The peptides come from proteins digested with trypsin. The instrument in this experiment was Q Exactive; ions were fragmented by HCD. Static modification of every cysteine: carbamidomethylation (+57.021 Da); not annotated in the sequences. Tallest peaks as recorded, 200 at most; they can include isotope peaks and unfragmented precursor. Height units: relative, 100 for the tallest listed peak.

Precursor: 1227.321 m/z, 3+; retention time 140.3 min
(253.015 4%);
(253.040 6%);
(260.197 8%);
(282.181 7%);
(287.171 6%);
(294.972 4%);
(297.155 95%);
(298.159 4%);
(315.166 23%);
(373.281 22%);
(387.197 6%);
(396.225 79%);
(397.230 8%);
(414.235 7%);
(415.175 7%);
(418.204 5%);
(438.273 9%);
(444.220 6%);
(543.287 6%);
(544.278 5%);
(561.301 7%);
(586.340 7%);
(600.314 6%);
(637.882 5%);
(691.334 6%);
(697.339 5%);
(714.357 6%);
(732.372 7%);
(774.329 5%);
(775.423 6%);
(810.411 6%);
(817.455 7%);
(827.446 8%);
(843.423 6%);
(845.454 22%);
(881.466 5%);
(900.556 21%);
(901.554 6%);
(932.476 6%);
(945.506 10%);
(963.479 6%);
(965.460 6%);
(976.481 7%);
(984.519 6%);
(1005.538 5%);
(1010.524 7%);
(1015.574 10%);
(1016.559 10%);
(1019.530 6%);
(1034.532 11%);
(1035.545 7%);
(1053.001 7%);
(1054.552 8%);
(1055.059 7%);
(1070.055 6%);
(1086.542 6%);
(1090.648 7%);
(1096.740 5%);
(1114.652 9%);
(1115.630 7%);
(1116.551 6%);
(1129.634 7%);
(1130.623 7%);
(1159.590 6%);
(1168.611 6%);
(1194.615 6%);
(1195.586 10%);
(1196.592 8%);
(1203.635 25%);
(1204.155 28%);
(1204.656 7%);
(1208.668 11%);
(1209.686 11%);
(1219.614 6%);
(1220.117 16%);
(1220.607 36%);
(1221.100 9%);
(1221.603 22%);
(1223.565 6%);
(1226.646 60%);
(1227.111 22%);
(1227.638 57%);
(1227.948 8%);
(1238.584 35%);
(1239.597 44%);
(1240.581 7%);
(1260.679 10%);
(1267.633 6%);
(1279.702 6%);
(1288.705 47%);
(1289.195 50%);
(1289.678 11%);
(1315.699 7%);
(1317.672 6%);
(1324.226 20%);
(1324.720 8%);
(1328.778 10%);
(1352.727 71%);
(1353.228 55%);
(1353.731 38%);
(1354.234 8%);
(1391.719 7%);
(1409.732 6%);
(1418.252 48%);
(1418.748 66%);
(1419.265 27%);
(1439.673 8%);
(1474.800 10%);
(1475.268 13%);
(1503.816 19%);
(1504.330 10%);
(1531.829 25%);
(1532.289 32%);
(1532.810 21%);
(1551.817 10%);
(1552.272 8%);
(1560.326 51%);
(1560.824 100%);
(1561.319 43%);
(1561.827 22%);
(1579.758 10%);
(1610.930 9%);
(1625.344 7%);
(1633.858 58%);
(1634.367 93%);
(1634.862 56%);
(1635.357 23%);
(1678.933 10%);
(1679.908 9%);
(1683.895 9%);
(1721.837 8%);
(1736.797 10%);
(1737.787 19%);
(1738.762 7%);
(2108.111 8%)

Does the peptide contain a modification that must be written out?
No, none.

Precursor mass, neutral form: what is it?
3678.941 Da = 3 × (m/z − 1.00728).

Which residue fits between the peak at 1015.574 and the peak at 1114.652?
Taking the difference yields 99.078, in agreement with valine (V), residue mass 99.068.

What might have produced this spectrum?
NVTVFGGGLMGAGIAQVAAATDHNVTIVDQTNAILIK [99%]

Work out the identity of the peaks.
y32++ M+1 at 1560.824, b3-H2O at 297.155, y33++ M+1 at 1634.367, b4-H2O at 396.225, y27++ at 1352.727, y28++ M+1 at 1418.748, y33++ at 1633.858, y33++ M+2 at 1634.862, y27++ M+1 at 1353.228, y32++ at 1560.326, y28++ at 1418.252, y25++ at 1288.705, y32++ M+2 at 1561.319, y27++ M+2 at 1353.731, y23++ at 1203.635, y31++ at 1531.829, y33++ M+3 at 1635.357, b3 at 315.166, b9 at 845.454, y32++ M+3 at 1561.827, y3 at 373.281, y8 at 900.556, y26++ at 1324.226, y9 at 1015.574, y32-NH3++ at 1551.817, y12 at 1328.778, y15 at 1678.933, y29++ at 1474.800, y10 at 1114.652, y2 at 260.197, y27++ M+3 at 1354.234, y26++ M+1 at 1324.720, y20++ at 1054.552, b9-H2O at 827.446, b4-H2O M+1 at 397.230, y20 at 2108.111, b4 at 414.235, b10 at 976.481, y33-NH3++ at 1625.344, b5 at 561.301, y20++ M+1 at 1055.059, y19-NH3++ at 1010.524, y26-NH3++ at 1315.699, a9 at 817.455, b8 at 732.372, y8 M+1 at 901.554, b5-H2O at 543.287, y28-NH3++ at 1409.732, y25-H2O++ at 1279.702, b8-H2O at 714.357, b12-H2O at 1086.542, b6-H2O at 600.314, a3 at 287.171, b23++ at 1070.055, b5-NH3 at 544.278, b3-H2O M+1 at 298.159

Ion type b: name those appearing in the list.
b3, b4, b5, b8, b9, b10 and b23.